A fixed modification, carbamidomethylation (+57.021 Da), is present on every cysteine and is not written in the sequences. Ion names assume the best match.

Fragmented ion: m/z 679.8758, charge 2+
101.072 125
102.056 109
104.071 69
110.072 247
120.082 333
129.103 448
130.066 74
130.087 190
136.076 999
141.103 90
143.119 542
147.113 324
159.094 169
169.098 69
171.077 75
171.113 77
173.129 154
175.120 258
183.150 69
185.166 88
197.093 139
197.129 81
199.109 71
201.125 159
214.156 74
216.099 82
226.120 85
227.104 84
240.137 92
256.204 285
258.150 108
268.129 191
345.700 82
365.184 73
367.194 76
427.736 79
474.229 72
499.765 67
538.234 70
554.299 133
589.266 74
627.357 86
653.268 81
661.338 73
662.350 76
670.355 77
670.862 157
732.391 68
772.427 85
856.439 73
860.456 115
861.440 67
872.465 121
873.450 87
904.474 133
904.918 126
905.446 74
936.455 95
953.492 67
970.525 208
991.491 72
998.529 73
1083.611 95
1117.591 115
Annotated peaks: 175.12 = y1, 732.39 = y6, 860.46 = y7, 1117.59 = y10, 627.36 = b6, 101.07 = a1, 214.16 = a2, 670.86 = prec-H2O^2+, 102.06 = immonium E
Leading candidate: QLGTVQQ[Deamidated]VISER
Est. probability: 0.25

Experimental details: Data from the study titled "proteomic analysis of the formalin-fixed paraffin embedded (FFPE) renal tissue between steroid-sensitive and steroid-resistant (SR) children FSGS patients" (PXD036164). Species of origin: Homo sapiens. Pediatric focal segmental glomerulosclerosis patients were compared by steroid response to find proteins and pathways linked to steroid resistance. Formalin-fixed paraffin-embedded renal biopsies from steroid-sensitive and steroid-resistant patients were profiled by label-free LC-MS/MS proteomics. Experimental condition: material: kidney biopsy, formalin-fixed paraffin-embedded; clinical group: focal segmental glomerulosclerosis (children). Proteolysis was carried out with trypsin. Which instrument and fragmentation? Q Exactive HF and HCD.